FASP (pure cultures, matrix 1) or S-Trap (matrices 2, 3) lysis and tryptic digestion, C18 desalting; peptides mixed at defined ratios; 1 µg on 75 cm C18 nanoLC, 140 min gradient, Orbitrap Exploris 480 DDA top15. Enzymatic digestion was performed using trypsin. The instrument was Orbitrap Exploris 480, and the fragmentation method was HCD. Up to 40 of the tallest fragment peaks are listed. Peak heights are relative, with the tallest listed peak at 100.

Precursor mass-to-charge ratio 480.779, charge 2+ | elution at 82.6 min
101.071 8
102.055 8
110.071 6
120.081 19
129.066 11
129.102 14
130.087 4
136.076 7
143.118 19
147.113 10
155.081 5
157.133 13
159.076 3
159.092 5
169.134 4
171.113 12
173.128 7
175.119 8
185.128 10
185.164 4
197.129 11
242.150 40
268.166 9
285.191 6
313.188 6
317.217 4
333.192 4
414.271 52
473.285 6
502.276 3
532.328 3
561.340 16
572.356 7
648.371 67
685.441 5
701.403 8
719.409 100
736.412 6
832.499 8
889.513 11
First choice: AGLASFPGLK
How sure: very strong, 99%
Close rivals: none
Calculated mass: 959.5440 Da | Matched intensity: 83% | Bond coverage: 8 of 9 | Residues whose order the peaks leave open: G8-L9
Fragment matches: a2 101.07 | immonium F 120.08 | b2 129.07 | y1-H2O 129.10 | y1-NH3 130.09 | internal GL-CO 143.12 | y1 147.11 | internal PG 155.08 | internal LA-CO 157.13 | internal AS 159.08 | internal GL 171.11 | internal LA 185.13 | b3 242.15 | internal PGL 268.17 | a4 285.19 | b4 313.19 | y3 317.22 | y4 414.27 | y5 561.34 | y6 648.37 | y7-H2O 701.40 | y7 719.41 | y8 832.50 | y9 889.51